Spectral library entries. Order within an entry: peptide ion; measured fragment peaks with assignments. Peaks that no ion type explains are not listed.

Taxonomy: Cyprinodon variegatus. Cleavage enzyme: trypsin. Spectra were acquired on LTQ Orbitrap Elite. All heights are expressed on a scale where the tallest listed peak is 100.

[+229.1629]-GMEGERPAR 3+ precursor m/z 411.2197
{102.06, 46} <E immonium>
{104.05, 39} <M immonium>
{112.09, 27} <R-NH3 immonium>
{158.09, 13} <y1-NH3>
{172.11, 16} <y3++>
{175.12, 84} <y1>
{229.13, 11} <y2-NH3>
{230.17, 64} <whole tag>
{241.65, 11} <y4-NH3++>
{246.16, 18} <y2>
{250.16, 14} <y4++>
{259.20, 7} <a1>
{287.19, 25} <b1>
{325.20, 11} <y3-H2O>
{326.18, 39} <y3-NH3>
{343.17, 7} <internal GER>
{343.21, 100} <y3>
{390.24, 33} <a2>
{418.23, 57} <b2>
{482.28, 26} <y4-NH3>
{519.28, 27} <a3>
{547.27, 32} <b3>
{604.30, 33} <b4>
{611.33, 11} <y5-NH3>
{668.35, 51} <y6-NH3>
{685.37, 55} <y6>
{705.35, 14} <a5>
{733.34, 13} <b5>
{797.39, 43} <y7-NH3>
{814.42, 9} <y7>
{872.41, 9} <b6-NH3>
{945.46, 22} <y8>
{1231.65, 90} <p>
Reliability: 0.99

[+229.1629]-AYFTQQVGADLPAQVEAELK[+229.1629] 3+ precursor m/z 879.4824
{101.07, 41} <Q immonium>
{230.17, 47} <whole tag>
{297.16, 72} <internal PAQ>
{301.21, 17} <b1>
{376.28, 47} <y1>
{464.27, 39} <b2>
{489.36, 38} <y2>
{611.34, 62} <b3>
{618.40, 26} <y3>
{689.44, 42} <y4>
{712.39, 59} <b4>
{818.48, 60} <y5>
{840.45, 100} <b5>
{917.55, 30} <y6>
{968.50, 60} <b6>
{1310.65, 34} <b10>
Reliability: 0.99

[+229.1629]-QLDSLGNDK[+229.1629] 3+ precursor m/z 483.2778
{144.08, 1} <internal GN-CO>
{172.07, 3} <internal GN>
{173.13, 4} <internal SL-CO>
{201.12, 2} <internal SL>
{229.12, 1} <internal LD>
{230.17, 48} <whole tag>
{330.23, 11} <a1>
{358.23, 49} <b1>
{376.28, 38} <y1>
{443.32, 5} <a2>
{454.29, 2} <b2-NH3>
{471.31, 22} <b2>
{473.29, 2} <y2-H2O>
{491.30, 26} <y2>
{569.31, 1} <b3-NH3>
{586.34, 100} <b3>
{588.32, 5} <y3-NH3>
{605.35, 11} <y3>
{645.34, 14} <y4-NH3>
{655.36, 22} <b4-H2O>
{662.37, 29} <y4>
{673.37, 53} <b4>
{758.46, 5} <a5>
{768.44, 1} <b5-H2O>
{786.46, 4} <b5>
{843.48, 5} <b6>
Reliability: 0.99